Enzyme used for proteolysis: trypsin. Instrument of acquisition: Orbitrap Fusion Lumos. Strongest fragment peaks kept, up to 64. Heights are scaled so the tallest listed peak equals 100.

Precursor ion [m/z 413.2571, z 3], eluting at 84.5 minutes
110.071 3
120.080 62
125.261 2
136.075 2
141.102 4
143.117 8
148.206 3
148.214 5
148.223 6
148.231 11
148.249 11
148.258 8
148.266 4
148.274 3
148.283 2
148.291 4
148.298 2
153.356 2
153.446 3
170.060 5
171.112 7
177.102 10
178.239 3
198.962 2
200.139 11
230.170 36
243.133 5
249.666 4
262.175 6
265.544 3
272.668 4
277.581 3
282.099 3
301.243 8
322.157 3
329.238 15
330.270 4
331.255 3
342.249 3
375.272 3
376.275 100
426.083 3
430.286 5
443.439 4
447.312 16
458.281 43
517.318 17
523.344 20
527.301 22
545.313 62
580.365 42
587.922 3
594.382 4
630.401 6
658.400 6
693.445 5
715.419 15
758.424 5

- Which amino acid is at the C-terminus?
  Lysine (K)

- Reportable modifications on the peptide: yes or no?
  Yes. Modification list: a TMT 6/10/11-plex tag on the N-terminus and a TMT 6/10/11-plex tag on K7.

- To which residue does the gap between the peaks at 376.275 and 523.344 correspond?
  The difference is 147.069, which corresponds to phenylalanine (F), residue mass 147.068.

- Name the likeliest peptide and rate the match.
  (tmt)-VESLGFK(tmt)
Conf.: almost certain

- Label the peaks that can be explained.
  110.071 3 ?
120.080 62 immonium F
125.261 2 ?
136.075 2 ?
141.102 4 ?
143.117 8 internal-LG-CO
148.206 3 ?
148.214 5 ?
148.223 6 ?
148.231 11 ?
148.249 11 ?
148.258 8 ?
148.266 4 ?
148.274 3 ?
148.283 2 ?
148.291 4 ?
148.298 2 ?
153.356 2 ?
153.446 3 ?
170.060 5 ?
171.112 7 internal-LG
177.102 10 ?
178.239 3 ?
198.962 2 ?
200.139 11 ?
230.170 36 whole tag
243.133 5 ?
249.666 4 ?
262.175 6 y2(2+)
265.544 3 ?
272.668 4 ?
277.581 3 ?
282.099 3 ?
301.243 8 a1
322.157 3 ?
329.238 15 b1
330.270 4 ?
331.255 3 ?
342.249 3 ?
375.272 3 ?
376.275 100 y1
426.083 3 ?
430.286 5 a2
443.439 4 ?
447.312 16 ?
458.281 43 b2
517.318 17 a3
523.344 20 y2
527.301 22 b3-H2O
545.313 62 b3
580.365 42 y3
587.922 3 ?
594.382 4 ?
630.401 6 a4
658.400 6 b4
693.445 5 y4
715.419 15 b5
758.424 5 ?

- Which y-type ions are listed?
  y1, y2, y3 and y4.

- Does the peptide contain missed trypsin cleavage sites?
  No missed sites.